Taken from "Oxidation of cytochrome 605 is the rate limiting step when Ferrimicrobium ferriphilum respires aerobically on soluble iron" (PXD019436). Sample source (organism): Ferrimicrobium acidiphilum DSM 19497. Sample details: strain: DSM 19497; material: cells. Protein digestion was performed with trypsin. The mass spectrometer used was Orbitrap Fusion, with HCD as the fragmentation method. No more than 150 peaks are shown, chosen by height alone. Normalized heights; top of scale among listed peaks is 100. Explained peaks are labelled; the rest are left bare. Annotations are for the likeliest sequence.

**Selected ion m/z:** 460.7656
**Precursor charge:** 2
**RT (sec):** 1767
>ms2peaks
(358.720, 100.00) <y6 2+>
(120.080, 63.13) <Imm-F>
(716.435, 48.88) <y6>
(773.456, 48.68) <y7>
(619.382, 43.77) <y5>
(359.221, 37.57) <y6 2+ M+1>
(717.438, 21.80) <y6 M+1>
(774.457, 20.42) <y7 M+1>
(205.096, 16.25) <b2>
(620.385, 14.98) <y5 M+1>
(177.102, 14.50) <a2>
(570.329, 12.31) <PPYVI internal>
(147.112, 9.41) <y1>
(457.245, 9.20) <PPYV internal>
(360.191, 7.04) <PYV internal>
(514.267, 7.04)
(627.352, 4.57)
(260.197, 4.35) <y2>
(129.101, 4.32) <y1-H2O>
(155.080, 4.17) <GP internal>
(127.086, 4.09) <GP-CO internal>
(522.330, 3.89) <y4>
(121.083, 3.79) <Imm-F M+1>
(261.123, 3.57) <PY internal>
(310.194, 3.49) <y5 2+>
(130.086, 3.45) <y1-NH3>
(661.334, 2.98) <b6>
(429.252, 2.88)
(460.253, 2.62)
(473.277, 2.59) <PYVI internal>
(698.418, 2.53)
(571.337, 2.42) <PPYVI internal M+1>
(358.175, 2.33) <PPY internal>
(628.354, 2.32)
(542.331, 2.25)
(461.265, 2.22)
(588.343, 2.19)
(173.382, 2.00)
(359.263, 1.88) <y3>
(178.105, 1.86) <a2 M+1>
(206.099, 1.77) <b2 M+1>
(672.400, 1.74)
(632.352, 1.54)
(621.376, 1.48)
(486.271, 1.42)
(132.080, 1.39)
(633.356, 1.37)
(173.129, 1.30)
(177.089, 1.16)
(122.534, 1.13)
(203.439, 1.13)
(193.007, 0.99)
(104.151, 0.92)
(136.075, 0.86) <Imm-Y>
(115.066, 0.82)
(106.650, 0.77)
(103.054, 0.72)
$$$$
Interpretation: FGPPYVIK (confidence 99%)
Precursor mass error: -0.1 ppm | Matched intensity: 91% | Bond coverage: 7 of 7 | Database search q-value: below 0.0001 | Protein: Phosphoribosylamine--glycine ligase (purD, A0A0D8FVE0) | Residues: 123-130 | Protein's organism: Ferrimicrobium acidiphilum | Observed mass: 919.517 Da | Residues whose order the peaks leave open: none